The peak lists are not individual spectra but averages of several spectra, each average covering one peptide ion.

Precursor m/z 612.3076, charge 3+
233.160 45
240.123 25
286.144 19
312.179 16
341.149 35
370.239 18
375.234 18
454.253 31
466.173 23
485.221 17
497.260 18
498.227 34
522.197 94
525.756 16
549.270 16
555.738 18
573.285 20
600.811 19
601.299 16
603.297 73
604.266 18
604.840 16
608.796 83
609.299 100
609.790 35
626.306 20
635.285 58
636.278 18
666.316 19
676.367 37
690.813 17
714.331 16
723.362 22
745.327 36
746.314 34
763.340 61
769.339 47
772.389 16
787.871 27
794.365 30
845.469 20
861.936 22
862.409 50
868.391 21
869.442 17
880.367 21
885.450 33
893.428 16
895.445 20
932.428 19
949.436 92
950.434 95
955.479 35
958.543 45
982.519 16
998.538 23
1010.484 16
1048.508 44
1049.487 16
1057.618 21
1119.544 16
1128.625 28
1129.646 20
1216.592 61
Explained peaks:
  522.197 y5
  635.285 y6 +L
  763.340 y7 +Q
  862.409 y8 +V
  949.436 y9 +S
  1048.508 y10 +V
  1119.544 y11 +A
  1216.592 y12 +P
  608.796 y12^2
  787.871 y16^2
  745.327 y7-18
  746.314 y7-17
  932.428 y9-17
  601.299 b6-18
  955.479 b10-18
  233.160 a2
  609.299 y12^2 isotope
  609.790 y12^2 2nd isotope
  636.278 y6 isotope
  950.434 y9 isotope
Possible identities:
1) FLAASEPAVSVQLGDHGH [99%]
Monoisotopic mass: 1833.9010 Da
Residues the ladder does not order: F1-L2, A3-E6, G14-H18

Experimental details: Sample from Zea mays. Ions fragmented via CID.